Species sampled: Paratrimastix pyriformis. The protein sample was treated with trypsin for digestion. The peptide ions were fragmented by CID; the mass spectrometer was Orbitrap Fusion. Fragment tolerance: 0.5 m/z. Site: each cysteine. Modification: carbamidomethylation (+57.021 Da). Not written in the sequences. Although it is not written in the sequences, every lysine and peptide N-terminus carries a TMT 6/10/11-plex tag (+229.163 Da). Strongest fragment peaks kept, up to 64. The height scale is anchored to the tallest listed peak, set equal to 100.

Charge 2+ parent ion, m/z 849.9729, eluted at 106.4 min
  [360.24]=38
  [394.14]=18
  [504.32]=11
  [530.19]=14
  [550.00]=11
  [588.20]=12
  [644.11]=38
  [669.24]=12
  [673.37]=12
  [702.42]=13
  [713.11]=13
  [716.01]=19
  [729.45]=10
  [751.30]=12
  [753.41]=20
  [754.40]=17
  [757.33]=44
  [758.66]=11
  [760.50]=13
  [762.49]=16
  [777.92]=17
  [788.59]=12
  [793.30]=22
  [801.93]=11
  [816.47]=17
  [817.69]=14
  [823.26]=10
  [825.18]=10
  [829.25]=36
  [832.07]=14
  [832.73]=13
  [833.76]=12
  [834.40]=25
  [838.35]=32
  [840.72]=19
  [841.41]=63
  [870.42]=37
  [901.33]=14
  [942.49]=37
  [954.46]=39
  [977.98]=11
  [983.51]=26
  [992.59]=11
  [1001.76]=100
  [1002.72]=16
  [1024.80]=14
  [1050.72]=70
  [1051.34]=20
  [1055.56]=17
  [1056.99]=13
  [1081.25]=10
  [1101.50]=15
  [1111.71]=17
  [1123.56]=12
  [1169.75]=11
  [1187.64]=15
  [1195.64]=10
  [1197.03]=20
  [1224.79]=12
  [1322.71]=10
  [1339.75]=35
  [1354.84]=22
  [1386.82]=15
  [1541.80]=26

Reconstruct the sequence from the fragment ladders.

With m/z 849.9729 and charge 2+, the precursor has a neutral mass of 1697.931 Da.

The y ions, taken from the C-terminus, build up from water plus a proton (19.018):
y 360.24: +341.22 = a stretch of undetermined residues
y 588.20: +227.96 = perhaps D + L/I, or E + V, or M + P, or N + N (order unknown)
y 829.25: +241.05 = perhaps L/I + Q (order unknown)
y 942.49: +113.24 = L/I
y 1055.56: +113.07 = L/I
y 1169.75: +114.19 = N
y 1354.84: +185.09 = perhaps A + N, or G + Q (order unknown)
Spacing between the final y ion and MH+: 344.10 = D with the terminal +229.16

b-ion ladder, read starting at the N-terminus, from a single proton (1.007):
b 530.19: +529.18 = perhaps H + Y, or N + W, after taking off the terminal +229.16 (order unknown)
b 644.11: +113.92 = N
b 757.33: +113.22 = L/I
b 870.42: +113.09 = L/I
b 983.51: +113.09 = L/I
b 1111.71: +128.20 = Q
b 1224.79: +113.08 = L/I
b 1339.75: +114.96 = D
Subtract the last b ion from the whole peptide (MH+, less water): 341.18 = a stretch of undetermined residues

So far the sequence reads D[185.09 Da]NLLLQLD[341.22 Da], with masses in place of the unread parts. Any L could be I.

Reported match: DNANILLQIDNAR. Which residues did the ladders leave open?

Gap 185.09 -> NA (185.080)
Gap 341.22 -> NAR (341.181)
Its calculated mass is 1697.926 Da, and the precursor gives 1697.931.

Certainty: firm, 99%
Marked peaks:
| m/z | ion |
|---|---|
| 360.24 | y3 |
| 588.20 | y5 |
| 829.25 | y7 |
| 942.49 | y8 |
| 1055.56 | y9 |
| 1169.75 | y10 |
| 1354.84 | y12 |
| 530.19 | b3 |
| 644.11 | b4 |
| 757.33 | b5 |
| 870.42 | b6 |
| 983.51 | b7 |
| 1111.71 | b8 |
| 1224.79 | b9 |
| 1339.75 | b10 |
| 1322.71 | b10-NH3 |
| 729.45 | a5 |
| 840.72 | precursor-H2O²⁺ |